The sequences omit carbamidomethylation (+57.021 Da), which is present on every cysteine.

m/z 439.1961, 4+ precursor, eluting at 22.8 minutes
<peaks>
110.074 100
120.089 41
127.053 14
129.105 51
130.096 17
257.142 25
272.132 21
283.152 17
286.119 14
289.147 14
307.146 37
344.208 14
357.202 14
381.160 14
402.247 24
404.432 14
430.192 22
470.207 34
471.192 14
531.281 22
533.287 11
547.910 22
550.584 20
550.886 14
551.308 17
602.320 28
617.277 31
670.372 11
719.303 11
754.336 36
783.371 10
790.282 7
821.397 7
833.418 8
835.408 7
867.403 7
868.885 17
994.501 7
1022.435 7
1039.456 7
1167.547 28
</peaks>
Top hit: NGM(+15.99)MHGDKIHFYCK, 50% or NGMM(+15.99)HGDKIHFYCK, 40%
The doubt is over which residue is modified.
What each peak is (top candidate):
mz,ion
110.074,imm(H)
307.146,y2
470.207,y3
617.277,y4
754.336,y5
867.403,y6
1167.547,y9

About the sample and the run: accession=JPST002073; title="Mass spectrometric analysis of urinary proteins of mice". Taxonomy: Mus musculus. Conditions of this sample: material: urine. Enzymatic digestion was performed using trypsin. Mass spectrometer: TripleTOF 5600.